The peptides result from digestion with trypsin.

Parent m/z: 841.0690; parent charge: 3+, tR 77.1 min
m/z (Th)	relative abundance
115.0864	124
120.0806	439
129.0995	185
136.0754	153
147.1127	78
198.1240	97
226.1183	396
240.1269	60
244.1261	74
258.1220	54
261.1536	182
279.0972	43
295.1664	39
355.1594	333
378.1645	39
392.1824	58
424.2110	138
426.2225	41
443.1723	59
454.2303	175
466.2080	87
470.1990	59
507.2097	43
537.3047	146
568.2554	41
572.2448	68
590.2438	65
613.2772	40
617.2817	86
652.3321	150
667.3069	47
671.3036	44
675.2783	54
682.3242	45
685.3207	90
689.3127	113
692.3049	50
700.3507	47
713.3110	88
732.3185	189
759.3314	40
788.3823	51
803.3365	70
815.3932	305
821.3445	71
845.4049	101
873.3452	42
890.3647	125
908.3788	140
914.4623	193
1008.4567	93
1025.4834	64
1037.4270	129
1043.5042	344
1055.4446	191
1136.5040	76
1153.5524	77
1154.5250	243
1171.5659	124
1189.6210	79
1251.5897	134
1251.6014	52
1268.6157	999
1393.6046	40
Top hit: FGFNPEESFVVPQEVYDLYNK (confident, 99%)
PTMs: none
Molecular formula: C119H165N25O36
Calculated mass: 2520.1849 Da
Precursor mass error: +0.1 ppm
Share of listed intensity explained: 77%
Cleavages seen: 15 of 20
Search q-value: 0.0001
Measured neutral mass: 2520.185 Da
Residues whose order the peaks leave open: F1-N4, P5-E6, L18-Y19
Peak assignments: 120.08 imm. F, 136.08 imm. Y, 147.11 y1, 198.12 internal PQ-28, 226.12 internal PQ, 244.13 y2-17, 261.15 y2, 279.10 internal YD, 355.16 internal PQE, 378.16 internal VYD, 392.18 internal EVY, 454.23 internal VPQE, 466.21 b4, 507.21 internal EVYD, 537.30 y4, 590.24 internal PEESF, 652.33 y5, 675.28 b6-17, 689.31 internal PEESFV, 692.30 b6, 732.32 internal PQEVYD, 803.34 b7-18, 815.39 y6, 821.34 b7, 890.36 b8-18, 908.38 b8, 914.46 y7, 1025.48 y8-18, 1037.43 b9-18, 1043.50 y8, 1055.44 b9, 1136.50 b10-18, 1153.55 y9-18, 1154.53 b10, 1171.57 y9, 1251.59 y10-17, 1268.62 y10